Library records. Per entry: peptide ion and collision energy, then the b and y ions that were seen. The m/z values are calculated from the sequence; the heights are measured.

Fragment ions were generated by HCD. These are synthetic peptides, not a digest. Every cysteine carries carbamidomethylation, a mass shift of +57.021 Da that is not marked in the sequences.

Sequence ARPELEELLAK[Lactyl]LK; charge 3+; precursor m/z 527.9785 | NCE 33
147.113 71 = y1
228.146 84 = b2
260.197 177 = y2
284.166 32 = b5++
322.721 40 = y5++
348.687 75 = b6++
379.263 15 = y6++
413.209 90 = b7++
454.241 296 = b4
460.313 307 = y3
469.751 53 = b8++
531.350 845 = y4
567.325 285 = b5
644.434 657 = y5
696.367 456 = b6
718.411 181 = b12++
757.518 164 = y6
825.410 999 = b7
886.561 105 = y7
938.494 332 = b8
1015.603 19 = y8
1051.578 15 = b9

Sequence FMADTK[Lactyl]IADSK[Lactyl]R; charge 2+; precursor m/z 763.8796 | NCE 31
175.119 243 = y1
279.116 234 = b2
350.153 204 = b3
375.235 76 = y2
462.267 20 = y3
481.269 53 = y7++
566.228 26 = b5
577.294 419 = y4
589.307 76 = y9++
624.825 43 = y10++
648.331 639 = y5
676.824 205 = b11++
761.415 203 = y6
879.428 71 = b7
961.531 135 = y7
1062.579 237 = y8
1152.524 999 = b10
1177.606 291 = y9
1248.643 505 = y10

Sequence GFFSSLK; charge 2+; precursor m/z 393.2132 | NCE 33
147.113 724 = y1
205.097 184 = b2
260.197 511 = y2
347.229 457 = y3
434.261 859 = y4
581.329 999 = y5

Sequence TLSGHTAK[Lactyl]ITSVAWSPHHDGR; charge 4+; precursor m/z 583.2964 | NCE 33
175.119 212 = y1
215.139 435 = b2
232.140 556 = y2
302.171 30 = b3
311.146 204 = y5++
347.167 146 = y3
359.193 65 = b4
359.673 381 = y6++
403.189 229 = y7++
434.730 241 = b8++
447.245 72 = b13+++
484.226 327 = y4
491.272 74 = b9++
496.228 315 = y8++
531.747 436 = y9++
541.796 76 = b10++
581.281 257 = y10++
597.299 143 = b6
621.285 122 = y5
624.797 337 = y11++
657.998 61 = y17+++
668.336 138 = b7
675.321 359 = y12++
677.005 35 = y18+++
700.348 150 = b19+++
706.016 272 = y19+++
718.338 999 = y6
731.863 118 = y13++
743.710 59 = y20+++
805.370 801 = y7
831.921 61 = y14++
867.440 90 = y15++
868.452 590 = b8
917.963 101 = y16++
981.536 150 = b9
991.449 455 = y8
1062.486 385 = y9
1161.555 53 = y10
1248.587 68 = y11
1349.635 66 = y12

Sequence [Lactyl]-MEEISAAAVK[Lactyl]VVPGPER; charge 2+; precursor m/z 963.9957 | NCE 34
175.119 740 = y1
662.270 281 = b5
733.307 252 = b6
804.344 999 = b7
875.382 395 = b8
1052.610 841 = y9
1123.647 985 = y10
1194.684 949 = y11
1265.721 420 = y12
1352.753 501 = y13
1465.837 186 = y14

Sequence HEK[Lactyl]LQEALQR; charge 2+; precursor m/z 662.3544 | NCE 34
175.119 238 = y1
267.109 707 = b2
303.178 55 = y2
416.262 53 = y3
419.209 20 = b6++
454.727 18 = b7++
467.225 183 = b3
487.299 209 = y4
580.309 92 = b4
616.341 139 = y5
708.367 63 = b5
744.400 378 = y6
837.410 94 = b6
857.484 495 = y7
908.447 66 = b7
1021.531 50 = b8
1057.600 999 = y8
1186.643 729 = y9

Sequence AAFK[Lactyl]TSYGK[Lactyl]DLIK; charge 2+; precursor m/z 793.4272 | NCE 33
143.081 48 = b2
147.113 120 = y1
260.197 88 = y2
290.150 92 = b3
373.281 84 = y3
421.208 29 = b7++
488.308 135 = y4
490.266 57 = b4
498.274 39 = y8++
591.314 28 = b5
648.856 29 = y10++
688.424 62 = y5
720.374 9 = b12++
722.390 13 = y11++
745.445 316 = y6
898.430 8 = b8
908.509 251 = y7
995.541 570 = y8
1096.589 999 = y9
1213.573 14 = b10
1296.705 186 = y10
1443.773 46 = y11

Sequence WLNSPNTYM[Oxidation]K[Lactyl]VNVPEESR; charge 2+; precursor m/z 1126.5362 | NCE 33
175.119 92 = y1
262.151 141 = y2
300.171 105 = b2
391.194 63 = y3
414.214 81 = b3
617.289 999 = y5
716.357 116 = y6
830.400 351 = y7
876.417 79 = y14++
929.469 214 = y8
1129.585 179 = y9
1276.620 151 = y10
1439.683 84 = y11
1751.827 113 = y14